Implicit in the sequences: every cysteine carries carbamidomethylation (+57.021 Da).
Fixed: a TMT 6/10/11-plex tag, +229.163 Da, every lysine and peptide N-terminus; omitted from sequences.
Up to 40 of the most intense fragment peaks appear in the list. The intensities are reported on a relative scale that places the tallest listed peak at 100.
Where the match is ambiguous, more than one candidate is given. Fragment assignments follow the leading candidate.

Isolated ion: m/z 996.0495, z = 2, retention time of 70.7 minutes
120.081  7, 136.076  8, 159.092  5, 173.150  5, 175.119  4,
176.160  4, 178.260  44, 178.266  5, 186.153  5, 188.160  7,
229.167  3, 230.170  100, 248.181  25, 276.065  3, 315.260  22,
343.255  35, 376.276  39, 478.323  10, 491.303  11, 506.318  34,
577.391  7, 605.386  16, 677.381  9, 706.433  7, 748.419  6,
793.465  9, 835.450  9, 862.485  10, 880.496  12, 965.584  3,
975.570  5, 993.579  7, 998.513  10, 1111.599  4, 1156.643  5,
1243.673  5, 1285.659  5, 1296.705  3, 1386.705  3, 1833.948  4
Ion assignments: 376.276 is y1; 491.303 is y2; 677.381 is y3; 748.419 is y4; 835.450 is y5; 998.513 is y6; 1111.599 is y7; 1285.659 is y9; 1386.705 is y10; 343.255 is b1; 506.318 is b2; 605.386 is b3; 706.433 is b4; 793.465 is b5; 880.496 is b6; 993.579 is b7; 1156.643 is b8; 1243.673 is b9; 862.485 is b6-H2O; 975.570 is b7-H2O; 1296.705 is b10-H2O; 315.260 is a1; 478.323 is a2; 577.391 is a3; 965.584 is a7; 136.076 is imm Y; 159.092 is imm W; 230.170 is cleaved tag
Candidate: LYVTSSLYSAWDK
Conf.: 0.99
Next best: nothing close
Mass error: +1.4 ppm; Bond coverage: 12 of 12; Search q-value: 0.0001; Neutral mass: 1990.084 Da

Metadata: The sample comes from Cricetulus griseus. RIPA lysis, DTT/iodoacetamide, SP3 cleanup, on-bead trypsin digestion, TMT10plex labelling, pooling, basic reversed-phase fractionation into 24 fractions; nanoLC C18 90 min gradient, Orbitrap Fusion Lumos, data-dependent top-15 HCD MS2. For digestion, trypsin was used. The peptide ions were fragmented by HCD; the mass spectrometer was Orbitrap Fusion Lumos.